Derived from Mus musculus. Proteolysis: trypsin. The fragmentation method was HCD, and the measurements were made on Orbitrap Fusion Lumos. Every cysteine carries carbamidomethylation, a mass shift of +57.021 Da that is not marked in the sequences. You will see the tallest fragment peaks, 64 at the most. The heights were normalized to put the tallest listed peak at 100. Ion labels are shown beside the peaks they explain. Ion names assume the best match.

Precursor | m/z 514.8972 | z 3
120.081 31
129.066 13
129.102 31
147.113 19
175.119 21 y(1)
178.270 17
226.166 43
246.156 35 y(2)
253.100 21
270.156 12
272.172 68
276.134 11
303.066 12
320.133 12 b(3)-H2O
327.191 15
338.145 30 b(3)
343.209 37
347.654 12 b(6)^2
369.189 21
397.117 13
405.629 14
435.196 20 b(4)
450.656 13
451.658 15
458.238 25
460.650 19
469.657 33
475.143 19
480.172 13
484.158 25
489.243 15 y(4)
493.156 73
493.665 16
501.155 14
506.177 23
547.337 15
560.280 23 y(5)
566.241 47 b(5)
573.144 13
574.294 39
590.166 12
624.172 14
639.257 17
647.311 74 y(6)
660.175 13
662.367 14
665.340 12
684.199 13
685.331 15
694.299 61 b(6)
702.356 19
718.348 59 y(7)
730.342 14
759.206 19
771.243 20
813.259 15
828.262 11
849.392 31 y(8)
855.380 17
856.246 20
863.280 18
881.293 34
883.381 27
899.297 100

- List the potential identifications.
  HEAPMQMASAQDAR
Conf.: 99%

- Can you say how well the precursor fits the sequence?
  The m/z calculates to 514.8978, so the error is -1.1 ppm.

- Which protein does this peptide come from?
  Ras-related protein Rab-3C (Rab3c, P62823), residues 3 to 16.